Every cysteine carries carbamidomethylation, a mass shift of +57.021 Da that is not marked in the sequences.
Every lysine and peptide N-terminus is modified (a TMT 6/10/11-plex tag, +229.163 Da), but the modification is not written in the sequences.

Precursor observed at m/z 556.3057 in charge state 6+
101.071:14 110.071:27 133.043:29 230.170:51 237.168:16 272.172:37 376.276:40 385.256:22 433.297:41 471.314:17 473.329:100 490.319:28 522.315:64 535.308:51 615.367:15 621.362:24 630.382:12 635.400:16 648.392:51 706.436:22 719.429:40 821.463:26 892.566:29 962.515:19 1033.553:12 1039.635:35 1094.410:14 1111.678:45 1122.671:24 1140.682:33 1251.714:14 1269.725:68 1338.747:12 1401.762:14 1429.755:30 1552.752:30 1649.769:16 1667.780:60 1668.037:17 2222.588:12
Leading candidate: YKAAFTECCQAADKAACLLPK
Confidence: 90%
Close rivals: -
Mods: only the fixed ones
Theoretical neutral mass: 3331.7902 Da
Precursor error: +0.1 ppm
Intensity explained: 42%
Bond coverage: 7 of 20
Source protein: Albumin (ALB, P02768)
Observed mass: 3331.791 Da
Stretches of unproven order: Y1-A4, C9-L19
Interpreted peaks: 101.071 -> Q immonium | 133.043 -> C(cam) immonium | 230.170 -> cleaved tag | 237.168 -> y2++ | 376.276 -> y1 | 473.329 -> y2 | 615.367 -> int AADK | 892.566 -> b4 | 1039.635 -> b5 | 1122.671 -> b6-H2O | 1140.682 -> b6 | 1251.714 -> b7-H2O | 1269.725 -> b7 | 1401.762 -> a8 | 1429.755 -> b8

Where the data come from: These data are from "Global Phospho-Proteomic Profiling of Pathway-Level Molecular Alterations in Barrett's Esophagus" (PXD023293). Species of origin: Homo sapiens. Conditions of this sample: material: esophageal biopsy; multiplexed: Barrett's esophagus, paired adjacent normal and non-Barrett's control biopsies. The proteins had been digested by trypsin. Acquisition was done on Q Exactive HF-X. The software merged each recognised isotope cluster into one peak at charge 1.